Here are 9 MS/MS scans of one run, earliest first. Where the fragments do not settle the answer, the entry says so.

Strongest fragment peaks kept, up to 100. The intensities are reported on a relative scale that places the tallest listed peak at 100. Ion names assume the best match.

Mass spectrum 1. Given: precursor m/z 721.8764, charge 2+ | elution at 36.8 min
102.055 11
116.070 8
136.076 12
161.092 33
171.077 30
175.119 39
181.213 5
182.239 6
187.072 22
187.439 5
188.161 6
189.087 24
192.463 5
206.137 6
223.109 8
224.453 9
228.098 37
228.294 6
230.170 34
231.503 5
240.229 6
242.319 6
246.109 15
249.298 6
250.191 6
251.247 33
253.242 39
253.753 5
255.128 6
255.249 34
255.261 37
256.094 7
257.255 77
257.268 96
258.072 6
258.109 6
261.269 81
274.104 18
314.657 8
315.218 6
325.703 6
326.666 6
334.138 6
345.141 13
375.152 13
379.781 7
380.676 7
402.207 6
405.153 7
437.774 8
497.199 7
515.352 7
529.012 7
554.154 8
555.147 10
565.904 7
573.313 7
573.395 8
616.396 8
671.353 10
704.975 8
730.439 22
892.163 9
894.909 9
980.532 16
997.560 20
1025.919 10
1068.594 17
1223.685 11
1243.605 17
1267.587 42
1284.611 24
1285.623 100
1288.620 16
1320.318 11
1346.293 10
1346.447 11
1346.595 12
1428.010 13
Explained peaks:
m/z 175.119: y1 +R
m/z 997.560: y6
m/z 1068.594: y7 +A
m/z 671.353: y10++ +SGE
m/z 189.087: b2 +TS
m/z 246.109: b3 +G
m/z 375.152: b4 +E
m/z 515.352: y2-NH3
m/z 616.396: y3-NH3
m/z 730.439: y4-NH3
m/z 980.532: y6-NH3
m/z 171.077: b2-H2O
m/z 228.098: b3-H2O
m/z 161.092: a2
m/z 256.094: int SGE-H2O
m/z 258.109: int GEA
m/z 274.104: int SGE
m/z 345.141: int SGEA
m/z 102.055: immonium E
m/z 136.076: immonium Y
m/z 230.170: tag ion
Interpretation: TSGEASYNTK(tmt)R, 99%
PTMs: a TMT 6/10/11-plex tag on K10
Molecular formula: C57[13C]4H100N17[15N]O22
Calculated mass: 1441.7364 Da

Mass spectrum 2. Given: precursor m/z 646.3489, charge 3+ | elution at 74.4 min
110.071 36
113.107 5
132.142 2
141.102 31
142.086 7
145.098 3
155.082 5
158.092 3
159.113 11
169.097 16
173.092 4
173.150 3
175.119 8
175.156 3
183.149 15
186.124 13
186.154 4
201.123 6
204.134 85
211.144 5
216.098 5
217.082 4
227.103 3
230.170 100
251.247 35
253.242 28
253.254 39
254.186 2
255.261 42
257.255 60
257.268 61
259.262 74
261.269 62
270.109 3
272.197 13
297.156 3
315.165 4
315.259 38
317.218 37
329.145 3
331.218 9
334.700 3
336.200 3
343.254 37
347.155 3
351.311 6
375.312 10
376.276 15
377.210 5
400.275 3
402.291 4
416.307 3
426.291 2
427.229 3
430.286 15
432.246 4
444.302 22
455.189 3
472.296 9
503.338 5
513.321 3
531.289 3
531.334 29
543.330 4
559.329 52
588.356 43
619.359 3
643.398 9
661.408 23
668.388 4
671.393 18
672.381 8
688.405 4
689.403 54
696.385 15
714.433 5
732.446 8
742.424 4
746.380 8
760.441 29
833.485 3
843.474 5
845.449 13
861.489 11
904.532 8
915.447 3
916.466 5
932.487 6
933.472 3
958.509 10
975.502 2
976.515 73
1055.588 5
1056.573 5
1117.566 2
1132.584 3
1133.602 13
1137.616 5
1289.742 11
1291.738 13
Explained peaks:
m/z 175.119: y1 +R
m/z 531.289: y4 +VQE
m/z 746.380: y6 +TN
m/z 845.449: y7 +V
m/z 1055.588: y9 +PI
m/z 331.218: b1 +(tmt)-T
m/z 430.286: b2 +V
m/z 559.329: b3 +E
m/z 696.385: b4 +H
m/z 377.210: b5++ +G
m/z 158.092: y1-NH3
m/z 402.291: a2
m/z 531.334: a3
m/z 110.071: immonium H
m/z 230.170: tag ion
Interpretation: (tmt)-TVEHGEPIVTNVQER, 90%
PTMs: a TMT 6/10/11-plex tag on the N-terminus
Molecular formula: C80[13C]4H138N23[15N]O28
Calculated mass: 1936.0217 Da

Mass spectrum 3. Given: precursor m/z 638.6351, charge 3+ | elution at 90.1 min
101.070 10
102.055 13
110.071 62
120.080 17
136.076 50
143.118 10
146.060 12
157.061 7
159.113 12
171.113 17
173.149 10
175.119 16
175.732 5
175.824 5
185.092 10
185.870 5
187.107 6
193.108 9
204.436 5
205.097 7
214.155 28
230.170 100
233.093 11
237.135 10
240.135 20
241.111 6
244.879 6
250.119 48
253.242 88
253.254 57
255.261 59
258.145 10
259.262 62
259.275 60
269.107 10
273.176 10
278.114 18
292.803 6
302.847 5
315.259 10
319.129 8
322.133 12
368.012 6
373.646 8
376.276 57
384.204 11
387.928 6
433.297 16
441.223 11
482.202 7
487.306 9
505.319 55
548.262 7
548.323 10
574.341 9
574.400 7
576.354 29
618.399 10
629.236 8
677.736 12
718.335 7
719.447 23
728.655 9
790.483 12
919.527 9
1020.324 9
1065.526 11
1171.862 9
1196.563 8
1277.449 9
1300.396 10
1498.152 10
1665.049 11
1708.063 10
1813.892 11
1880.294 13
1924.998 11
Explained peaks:
m/z 376.276: y1 +K(tmt)
m/z 505.319: y2 +E
m/z 576.354: y3 +A
m/z 1065.526: y8
m/z 1196.563: y9 +M
m/z 278.114: b2 +NY
m/z 482.202: b4 +GF
m/z 718.335: b6 +VH
m/z 487.306: y2-H2O
m/z 250.119: a2
m/z 384.204: int FVH
m/z 441.223: int GFVH
m/z 102.055: immonium E
m/z 110.071: immonium H
m/z 120.080: immonium F
m/z 136.076: immonium Y
m/z 230.170: tag ion
Interpretation: NYGFVHMASSDEAEK(tmt), 99%
PTMs: a TMT 6/10/11-plex tag on K15
Molecular formula: C80[13C]4H125N20[15N]O28S
Calculated mass: 1912.8828 Da

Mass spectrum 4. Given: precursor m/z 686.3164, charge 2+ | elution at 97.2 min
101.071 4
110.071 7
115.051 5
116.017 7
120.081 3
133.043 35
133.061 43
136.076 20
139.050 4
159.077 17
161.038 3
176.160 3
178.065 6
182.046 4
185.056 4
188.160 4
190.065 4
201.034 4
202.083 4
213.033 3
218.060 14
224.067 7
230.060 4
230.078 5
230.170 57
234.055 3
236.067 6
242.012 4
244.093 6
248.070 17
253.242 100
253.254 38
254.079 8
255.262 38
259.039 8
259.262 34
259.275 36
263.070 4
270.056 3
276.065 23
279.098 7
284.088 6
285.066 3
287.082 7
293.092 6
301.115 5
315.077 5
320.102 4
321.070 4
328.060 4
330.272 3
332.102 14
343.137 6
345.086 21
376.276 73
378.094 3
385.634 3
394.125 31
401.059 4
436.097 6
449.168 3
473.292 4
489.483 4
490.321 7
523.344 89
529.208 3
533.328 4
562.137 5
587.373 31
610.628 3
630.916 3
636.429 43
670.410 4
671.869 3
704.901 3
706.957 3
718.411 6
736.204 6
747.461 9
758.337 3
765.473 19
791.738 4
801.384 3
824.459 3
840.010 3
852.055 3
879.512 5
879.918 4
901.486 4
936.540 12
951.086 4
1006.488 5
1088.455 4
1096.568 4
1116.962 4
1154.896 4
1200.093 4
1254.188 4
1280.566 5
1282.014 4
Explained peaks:
m/z 376.276: y1 +K(tmt)
m/z 523.344: y2 +F
m/z 636.429: y3 +L
m/z 765.473: y4 +E
m/z 879.512: y5 +N
m/z 936.540: y6 +G
m/z 1096.568: y7 +C(cam)
m/z 276.065: b2 +DC(cam)
m/z 436.097: b3 +C(cam)
m/z 736.204: b6 +GNE
m/z 747.461: y4-H2O
m/z 248.070: a2
m/z 301.115: int GNE
m/z 332.102: int C(cam)GN
m/z 378.094: int C(cam)C(cam)G
m/z 120.081: immonium F
m/z 133.043: immonium C(cam)
m/z 230.170: tag ion
Interpretation: DC(cam)C(cam)GNELFK(tmt), 99%
PTMs: carbamidomethylation on C2, carbamidomethylation on C3 and a TMT 6/10/11-plex tag on K9
Molecular formula: C54[13C]4H91N14[15N]O19S2
Calculated mass: 1370.6162 Da

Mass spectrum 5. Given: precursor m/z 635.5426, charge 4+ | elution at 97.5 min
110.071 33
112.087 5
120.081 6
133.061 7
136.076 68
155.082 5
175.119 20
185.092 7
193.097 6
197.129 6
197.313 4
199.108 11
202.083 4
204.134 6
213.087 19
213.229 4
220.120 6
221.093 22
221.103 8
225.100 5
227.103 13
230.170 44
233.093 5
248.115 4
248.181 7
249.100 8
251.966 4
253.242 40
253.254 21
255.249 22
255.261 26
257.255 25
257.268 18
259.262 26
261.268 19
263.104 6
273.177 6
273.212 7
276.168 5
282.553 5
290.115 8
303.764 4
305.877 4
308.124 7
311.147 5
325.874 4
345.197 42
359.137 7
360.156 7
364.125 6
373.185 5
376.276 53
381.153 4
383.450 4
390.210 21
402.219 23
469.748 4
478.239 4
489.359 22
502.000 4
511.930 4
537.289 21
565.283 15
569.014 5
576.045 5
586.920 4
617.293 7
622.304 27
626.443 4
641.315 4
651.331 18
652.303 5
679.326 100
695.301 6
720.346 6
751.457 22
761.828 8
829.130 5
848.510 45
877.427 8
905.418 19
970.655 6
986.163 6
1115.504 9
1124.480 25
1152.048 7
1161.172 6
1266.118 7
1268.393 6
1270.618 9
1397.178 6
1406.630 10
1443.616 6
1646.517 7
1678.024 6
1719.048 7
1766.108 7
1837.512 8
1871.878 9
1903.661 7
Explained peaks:
m/z 175.119: y1 +R
m/z 276.168: y2 +T
m/z 390.210: y3 +N
m/z 652.303: y5 +FD
m/z 1406.630: y11
m/z 345.197: b1 +(tmt)-N(deam)
m/z 402.219: b2 +G
m/z 565.283: b3 +Y
m/z 622.304: b4 +G
m/z 679.326: b5 +G
m/z 905.418: b7 +PE
m/z 373.185: y3-NH3
m/z 1124.480: y9-NH3
m/z 695.301: y11-NH3++
m/z 537.289: a3
m/z 651.331: a5
m/z 877.427: a7
m/z 381.153: int DQH
m/z 110.071: immonium H
m/z 112.087: immonium R-NH3
m/z 120.081: immonium F
m/z 136.076: immonium Y
m/z 230.170: tag ion
Interpretation: (tmt)-N(deam)GYGGPEIDQHSMDRFDNTR, 99%
PTMs: a TMT 6/10/11-plex tag on the N-terminus and deamidation on N1
Molecular formula: C103[13C]4H160N31[15N]O38S
Calculated mass: 2538.1397 Da

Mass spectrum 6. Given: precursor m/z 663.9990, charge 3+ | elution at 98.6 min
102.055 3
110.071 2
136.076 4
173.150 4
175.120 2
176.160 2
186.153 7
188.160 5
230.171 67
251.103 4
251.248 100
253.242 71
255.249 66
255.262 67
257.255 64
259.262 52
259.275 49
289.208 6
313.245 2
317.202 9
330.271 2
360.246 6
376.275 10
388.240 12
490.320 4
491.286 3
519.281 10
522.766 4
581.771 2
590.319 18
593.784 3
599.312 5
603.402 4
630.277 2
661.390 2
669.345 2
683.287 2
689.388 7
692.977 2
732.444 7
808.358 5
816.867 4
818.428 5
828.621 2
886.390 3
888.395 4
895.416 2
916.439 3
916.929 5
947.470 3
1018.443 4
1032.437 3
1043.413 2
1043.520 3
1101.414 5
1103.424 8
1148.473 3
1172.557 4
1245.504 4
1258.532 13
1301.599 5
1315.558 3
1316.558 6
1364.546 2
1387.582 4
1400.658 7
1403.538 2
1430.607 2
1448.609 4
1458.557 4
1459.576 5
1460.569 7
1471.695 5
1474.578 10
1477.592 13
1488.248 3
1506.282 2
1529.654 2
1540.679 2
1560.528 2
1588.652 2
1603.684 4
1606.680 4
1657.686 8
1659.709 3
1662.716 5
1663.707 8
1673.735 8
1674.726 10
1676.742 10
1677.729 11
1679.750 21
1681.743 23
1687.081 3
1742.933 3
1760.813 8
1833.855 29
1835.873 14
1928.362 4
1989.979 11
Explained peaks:
m/z 376.275: y1 +K(tmt)
m/z 490.320: y2 +N
m/z 603.402: y3 +I
m/z 732.444: y4 +E
m/z 1043.520: y7 +SSD(na)
m/z 1172.557: y8 +E
m/z 1301.599: y9 +E
m/z 1400.658: y10 +V
m/z 1471.695: y11 +A
m/z 317.202: b1 +(tmt)-S
m/z 388.240: b2 +A
m/z 519.281: b3 +M
m/z 590.319: b4 +A
m/z 689.388: b5 +V
m/z 818.428: b6 +E
m/z 947.470: b7 +E
m/z 1258.532: b10 +SSD(na)
m/z 1387.582: b11 +E
m/z 289.208: a1
m/z 360.246: a2
m/z 491.286: a3
m/z 661.390: a5
m/z 1989.979: precursor
m/z 102.055: immonium E
m/z 230.171: tag ion
Interpretation: (tmt)-SAMAVEESSDEINK(tmt) with a sodium ion in place of a proton (+21.982 Da); the site is not settled, 40%; or another sequence or form, 60%

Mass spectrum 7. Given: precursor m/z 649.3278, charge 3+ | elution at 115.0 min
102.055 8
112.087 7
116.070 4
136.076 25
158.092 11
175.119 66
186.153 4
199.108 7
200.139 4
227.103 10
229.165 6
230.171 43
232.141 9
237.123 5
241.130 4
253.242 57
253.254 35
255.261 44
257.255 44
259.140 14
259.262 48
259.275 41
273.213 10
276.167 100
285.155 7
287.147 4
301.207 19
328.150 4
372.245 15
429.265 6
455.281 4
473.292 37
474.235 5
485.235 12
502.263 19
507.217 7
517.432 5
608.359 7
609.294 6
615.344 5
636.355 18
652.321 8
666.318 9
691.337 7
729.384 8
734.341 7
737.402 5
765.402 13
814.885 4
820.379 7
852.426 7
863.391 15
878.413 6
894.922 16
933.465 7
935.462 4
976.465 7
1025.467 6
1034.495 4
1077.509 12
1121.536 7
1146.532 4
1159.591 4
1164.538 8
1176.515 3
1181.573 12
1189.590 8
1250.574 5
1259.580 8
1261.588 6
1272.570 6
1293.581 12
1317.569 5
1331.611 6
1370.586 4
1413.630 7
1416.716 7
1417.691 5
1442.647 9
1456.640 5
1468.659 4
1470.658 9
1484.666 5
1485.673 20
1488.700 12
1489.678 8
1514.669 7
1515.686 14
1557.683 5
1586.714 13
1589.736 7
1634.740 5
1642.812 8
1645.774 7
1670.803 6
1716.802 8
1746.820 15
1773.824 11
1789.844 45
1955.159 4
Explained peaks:
m/z 175.119: y1 +R
m/z 276.167: y2 +T
m/z 502.263: y4 +PE
m/z 615.344: y5 +L
m/z 729.384: y6 +N
m/z 1181.573: y10
m/z 1645.774: y14
m/z 301.207: b1 +(tmt)-A
m/z 372.245: b2 +A
m/z 473.292: b3 +T
m/z 636.355: b4 +Y
m/z 765.402: b5 +E
m/z 852.426: b6 +S
m/z 1331.611: b10
m/z 1670.803: b13 +LPE
m/z 158.092: y1-NH3
m/z 259.140: y2-NH3
m/z 485.235: y4-NH3
m/z 863.391: y7-NH3
m/z 976.465: y8-NH3
m/z 1077.509: y9-NH3
m/z 1164.538: y10-NH3
m/z 1293.581: y11-NH3
m/z 1456.640: y12-NH3
m/z 1557.683: y13-NH3
m/z 814.885: y14-NH3++
m/z 455.281: b3-H2O
m/z 935.462: b7-H2O
m/z 273.213: a1
m/z 608.359: a4
m/z 737.402: a5
m/z 1642.812: a13
m/z 328.150: int PET
m/z 102.055: immonium E
m/z 112.087: immonium R-NH3
m/z 136.076: immonium Y
m/z 230.171: tag ion
Interpretation: (tmt)-AATYESTIENLPETR + a sodium ion in place of a proton (+21.982 Da) (site open), 90%

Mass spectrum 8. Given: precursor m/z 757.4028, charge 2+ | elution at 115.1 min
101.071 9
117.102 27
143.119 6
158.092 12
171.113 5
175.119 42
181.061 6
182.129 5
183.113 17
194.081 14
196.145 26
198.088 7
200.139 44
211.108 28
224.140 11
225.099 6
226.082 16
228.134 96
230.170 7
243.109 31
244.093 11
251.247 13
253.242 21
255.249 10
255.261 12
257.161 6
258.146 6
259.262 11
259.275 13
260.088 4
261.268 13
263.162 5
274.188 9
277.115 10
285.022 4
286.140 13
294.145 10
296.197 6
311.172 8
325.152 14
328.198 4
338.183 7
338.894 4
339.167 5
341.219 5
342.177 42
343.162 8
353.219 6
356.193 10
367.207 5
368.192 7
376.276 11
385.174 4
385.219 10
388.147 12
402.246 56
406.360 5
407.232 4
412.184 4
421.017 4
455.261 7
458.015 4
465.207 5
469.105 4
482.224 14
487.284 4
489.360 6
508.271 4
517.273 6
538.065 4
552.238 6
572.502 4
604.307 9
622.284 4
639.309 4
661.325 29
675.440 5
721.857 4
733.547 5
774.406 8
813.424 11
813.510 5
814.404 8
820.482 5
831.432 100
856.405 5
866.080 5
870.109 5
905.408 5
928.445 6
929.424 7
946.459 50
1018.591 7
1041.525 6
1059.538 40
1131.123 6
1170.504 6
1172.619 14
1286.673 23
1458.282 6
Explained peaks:
m/z 175.119: y1 +R
m/z 274.188: y2 +V
m/z 402.246: y3 +Q
m/z 517.273: y4 +D
m/z 604.307: y5 +S
m/z 661.325: y6 +G
m/z 774.406: y7 +L
m/z 831.432: y8 +G
m/z 946.459: y9 +D
m/z 1059.538: y10 +L
m/z 1172.619: y11 +L
m/z 1286.673: y12 +N
m/z 228.134: b2 +VQ
m/z 342.177: b3 +N
m/z 455.261: b4 +L
m/z 158.092: y1-NH3
m/z 257.161: y2-NH3
m/z 385.219: y3-NH3
m/z 813.424: y8-H2O
m/z 814.404: y8-NH3
m/z 928.445: y9-H2O
m/z 929.424: y9-NH3
m/z 1041.525: y10-H2O
m/z 211.108: b2-NH3
m/z 325.152: b3-NH3
m/z 200.139: a2
m/z 143.119: int GL-CO
m/z 171.113: int GL
m/z 243.109: int QN
m/z 244.093: int DQ
m/z 258.146: int LGS
m/z 260.088: int GSD
m/z 286.140: int LDG
m/z 341.219: int NLL
m/z 343.162: int DQV
m/z 356.193: int QNL
m/z 388.147: int GSDQ
m/z 101.071: immonium Q
Interpretation: VQNLLDGLGSDQVR, 99%
PTMs: none
Molecular formula: C63H108N20O23
Calculated mass: 1512.7896 Da

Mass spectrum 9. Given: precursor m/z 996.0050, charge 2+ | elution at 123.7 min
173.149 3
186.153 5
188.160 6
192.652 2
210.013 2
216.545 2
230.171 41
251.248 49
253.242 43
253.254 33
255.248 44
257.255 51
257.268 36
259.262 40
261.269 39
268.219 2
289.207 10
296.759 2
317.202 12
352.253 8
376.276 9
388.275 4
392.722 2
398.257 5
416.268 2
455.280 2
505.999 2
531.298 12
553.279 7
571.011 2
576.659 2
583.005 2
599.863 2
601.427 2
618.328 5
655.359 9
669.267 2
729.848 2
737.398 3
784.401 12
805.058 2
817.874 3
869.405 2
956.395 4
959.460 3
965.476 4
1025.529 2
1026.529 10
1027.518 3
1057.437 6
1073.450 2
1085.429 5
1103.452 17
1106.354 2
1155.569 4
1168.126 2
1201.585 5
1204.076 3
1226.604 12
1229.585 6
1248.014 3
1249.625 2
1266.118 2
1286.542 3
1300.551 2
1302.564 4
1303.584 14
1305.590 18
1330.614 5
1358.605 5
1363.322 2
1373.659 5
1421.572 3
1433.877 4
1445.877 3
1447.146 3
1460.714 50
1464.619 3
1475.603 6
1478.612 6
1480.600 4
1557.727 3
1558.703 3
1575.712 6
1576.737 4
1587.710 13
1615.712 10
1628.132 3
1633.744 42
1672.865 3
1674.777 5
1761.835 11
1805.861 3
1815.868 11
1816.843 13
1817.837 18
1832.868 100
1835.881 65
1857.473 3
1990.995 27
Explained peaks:
m/z 376.276: y1 +K(tmt)
m/z 655.359: y3 +QE(na)
m/z 784.401: y4 +E
m/z 1026.529: y6 +IE
m/z 1155.569: y7 +E
m/z 1226.604: y8 +A
m/z 1373.659: y9 +F
m/z 1460.714: y10 +S
m/z 1575.712: y11 +D
m/z 1674.777: y12 +V
m/z 317.202: b1 +(tmt)-S
m/z 416.268: b2 +V
m/z 531.298: b3 +D
m/z 618.328: b4 +S
m/z 965.476: b7 +FAE
m/z 1615.712: b12
m/z 1557.727: y11-H2O
m/z 1558.703: y11-NH3
m/z 398.257: b2-H2O
m/z 289.207: a1
m/z 388.275: a2
m/z 1990.995: precursor
m/z 230.171: tag ion
Interpretation: (tmt)-SVDSFAEIEEQEK(tmt) plus a sodium ion in place of a proton (+21.982 Da), site not determined, 90%

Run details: Taxonomy: Mytilus galloprovincialis. Sample details: material: oocytes; multiplexed conditions: seawater control, DMSO 1.5 M, ethylene glycol 1.5 M, each cryoprotectant with flash freezing or monitored slow freezing; fraction: 2. Cleaved with trypsin. Instrument | LTQ Orbitrap Elite.